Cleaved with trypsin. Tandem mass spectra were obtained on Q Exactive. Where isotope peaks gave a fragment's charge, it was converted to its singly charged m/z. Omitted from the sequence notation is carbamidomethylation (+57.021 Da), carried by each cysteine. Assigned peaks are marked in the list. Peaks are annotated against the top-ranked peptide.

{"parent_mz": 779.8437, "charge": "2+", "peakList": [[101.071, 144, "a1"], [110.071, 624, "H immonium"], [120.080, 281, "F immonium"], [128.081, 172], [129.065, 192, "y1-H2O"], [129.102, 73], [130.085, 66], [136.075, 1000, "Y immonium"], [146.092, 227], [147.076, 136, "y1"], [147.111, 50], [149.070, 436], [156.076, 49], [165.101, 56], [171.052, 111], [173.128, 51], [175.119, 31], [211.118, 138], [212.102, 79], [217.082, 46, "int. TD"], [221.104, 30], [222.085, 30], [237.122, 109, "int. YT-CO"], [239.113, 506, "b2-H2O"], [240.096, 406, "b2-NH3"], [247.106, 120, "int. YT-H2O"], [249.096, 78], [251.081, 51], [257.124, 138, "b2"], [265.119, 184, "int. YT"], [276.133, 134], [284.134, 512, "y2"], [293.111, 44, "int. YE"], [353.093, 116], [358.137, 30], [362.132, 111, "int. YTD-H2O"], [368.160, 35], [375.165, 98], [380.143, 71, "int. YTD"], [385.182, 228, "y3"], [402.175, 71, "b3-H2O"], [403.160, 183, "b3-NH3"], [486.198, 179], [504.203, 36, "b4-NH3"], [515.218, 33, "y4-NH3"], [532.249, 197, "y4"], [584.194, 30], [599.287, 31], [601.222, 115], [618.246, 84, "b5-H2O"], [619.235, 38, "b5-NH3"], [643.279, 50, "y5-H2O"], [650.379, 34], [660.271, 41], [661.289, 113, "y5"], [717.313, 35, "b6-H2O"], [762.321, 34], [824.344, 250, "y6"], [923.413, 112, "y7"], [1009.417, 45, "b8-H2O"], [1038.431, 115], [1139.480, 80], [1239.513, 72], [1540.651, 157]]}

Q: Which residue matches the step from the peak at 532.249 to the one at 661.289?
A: They sit 129.040 apart, and that matches glutamate (E) (residue mass 129.043).

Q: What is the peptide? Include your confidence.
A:
1) QQYTDVYEFTHQ 0.99